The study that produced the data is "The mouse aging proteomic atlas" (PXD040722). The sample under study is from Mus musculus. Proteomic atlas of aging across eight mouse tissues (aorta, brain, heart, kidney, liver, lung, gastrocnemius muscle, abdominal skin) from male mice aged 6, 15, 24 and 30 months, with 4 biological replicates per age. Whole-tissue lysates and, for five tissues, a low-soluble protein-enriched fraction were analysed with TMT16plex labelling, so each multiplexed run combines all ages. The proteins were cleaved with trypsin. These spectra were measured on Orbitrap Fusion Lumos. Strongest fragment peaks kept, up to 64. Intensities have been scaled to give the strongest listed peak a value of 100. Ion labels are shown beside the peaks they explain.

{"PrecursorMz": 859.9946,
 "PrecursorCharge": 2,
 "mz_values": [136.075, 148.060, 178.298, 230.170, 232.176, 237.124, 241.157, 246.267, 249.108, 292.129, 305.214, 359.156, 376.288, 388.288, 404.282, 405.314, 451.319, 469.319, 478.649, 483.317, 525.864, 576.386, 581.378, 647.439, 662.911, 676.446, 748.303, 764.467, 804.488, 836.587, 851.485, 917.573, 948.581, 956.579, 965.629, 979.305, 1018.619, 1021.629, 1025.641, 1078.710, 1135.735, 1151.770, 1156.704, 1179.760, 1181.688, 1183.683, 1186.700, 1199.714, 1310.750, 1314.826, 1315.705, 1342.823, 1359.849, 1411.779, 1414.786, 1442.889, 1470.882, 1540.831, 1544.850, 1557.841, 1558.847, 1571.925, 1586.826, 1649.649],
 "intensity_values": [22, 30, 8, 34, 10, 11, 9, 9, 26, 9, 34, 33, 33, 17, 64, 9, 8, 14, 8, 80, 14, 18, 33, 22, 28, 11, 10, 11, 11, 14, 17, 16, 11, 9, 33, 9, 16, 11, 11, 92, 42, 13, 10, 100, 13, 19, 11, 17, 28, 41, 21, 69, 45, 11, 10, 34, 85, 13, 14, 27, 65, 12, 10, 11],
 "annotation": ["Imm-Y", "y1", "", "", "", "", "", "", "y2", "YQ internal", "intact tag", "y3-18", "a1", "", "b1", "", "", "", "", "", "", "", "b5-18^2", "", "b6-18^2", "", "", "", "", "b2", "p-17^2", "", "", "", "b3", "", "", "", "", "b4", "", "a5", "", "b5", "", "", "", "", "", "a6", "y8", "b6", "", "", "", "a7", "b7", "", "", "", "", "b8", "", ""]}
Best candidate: [+304.2071]-VK[+304.2071]ELTYQTE
Match confidence: 0.99
Modifications: a TMTpro tag on the N-terminus and a TMTpro tag on K2 | Precursor error: -0.1 ppm | Bond coverage: 8 of 8 | Neutral mass: 1717.975 Da | Specificity: one end was not made by the enzyme | Order taken from the database: none